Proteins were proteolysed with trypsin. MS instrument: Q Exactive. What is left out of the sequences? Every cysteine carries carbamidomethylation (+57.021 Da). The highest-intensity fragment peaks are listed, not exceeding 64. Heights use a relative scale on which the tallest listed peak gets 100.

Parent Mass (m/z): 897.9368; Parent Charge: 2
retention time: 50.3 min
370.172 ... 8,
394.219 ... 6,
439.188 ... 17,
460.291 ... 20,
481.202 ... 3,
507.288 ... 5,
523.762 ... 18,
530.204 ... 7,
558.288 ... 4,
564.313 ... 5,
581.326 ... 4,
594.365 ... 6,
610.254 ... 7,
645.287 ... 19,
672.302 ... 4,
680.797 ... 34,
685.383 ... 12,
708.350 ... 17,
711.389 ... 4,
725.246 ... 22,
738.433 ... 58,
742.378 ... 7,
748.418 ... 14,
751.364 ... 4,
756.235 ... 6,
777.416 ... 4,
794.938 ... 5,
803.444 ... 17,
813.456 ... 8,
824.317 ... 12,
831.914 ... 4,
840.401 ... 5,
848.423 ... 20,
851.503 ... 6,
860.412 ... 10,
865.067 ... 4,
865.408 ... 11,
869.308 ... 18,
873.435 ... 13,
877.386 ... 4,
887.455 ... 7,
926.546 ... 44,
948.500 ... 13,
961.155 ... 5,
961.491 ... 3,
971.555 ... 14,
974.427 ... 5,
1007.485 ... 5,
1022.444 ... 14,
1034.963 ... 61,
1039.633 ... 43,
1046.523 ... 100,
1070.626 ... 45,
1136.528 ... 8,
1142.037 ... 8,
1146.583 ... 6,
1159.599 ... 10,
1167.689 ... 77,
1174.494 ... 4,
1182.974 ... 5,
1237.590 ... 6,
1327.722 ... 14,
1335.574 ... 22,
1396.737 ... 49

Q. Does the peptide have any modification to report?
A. Yes. The peptide carries the following: phosphorylation on S12.

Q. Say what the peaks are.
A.
756.235,y6
869.308,y7 +L
1335.574,y11
460.291,b4
813.456,b7 +PQQ
926.546,b8 +I
1039.633,b9 +L
1167.689,b10 +Q
1327.722,b11 +C
831.914,b14^2 +S[Phospho]PA
370.172,y4-H3PO4
530.204,y5-H3PO4
1237.590,y11-H3PO4
1396.737,b12-H3PO4

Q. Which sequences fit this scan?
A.
- KLFAPQQILQCS[Phospho]PAN - secure

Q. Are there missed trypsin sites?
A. 1; cleavage was missed after K1.

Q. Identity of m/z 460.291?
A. Ion b4 is the peak at m/z 460.291: the first 4 residues (KLFA), charge 1+.

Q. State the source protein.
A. Thymidine kinase, cytosolic (TK1, P04183), residues 220 to 234.